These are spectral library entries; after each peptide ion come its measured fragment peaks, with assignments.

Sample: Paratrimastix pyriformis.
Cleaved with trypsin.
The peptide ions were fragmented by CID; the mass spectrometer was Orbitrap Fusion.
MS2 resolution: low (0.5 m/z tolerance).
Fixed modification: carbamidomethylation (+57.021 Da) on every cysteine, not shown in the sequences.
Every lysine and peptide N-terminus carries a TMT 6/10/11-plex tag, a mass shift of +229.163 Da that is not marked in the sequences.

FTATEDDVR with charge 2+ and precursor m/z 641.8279
230.32 2
257.28 3 y(2)-NH3
274.27 58 y(2)
275.12 2
349.34 1 a(1)
377.32 3 b(1)
389.25 6 y(3)
478.32 2 b(2)
504.25 3 y(4)
549.30 2 b(3)
609.82 1
619.79 3
632.79 8 prec-H2O^2
650.33 2 b(4)
779.39 5 b(5)
805.39 2
894.51 12 b(6)
906.53 4 y(8)
991.55 2 b(7)-H2O
1008.85 3
1009.66 100 b(7)
1053.52 2
1108.64 3 b(8)
1127.58 2
1128.64 4
Certainty: firm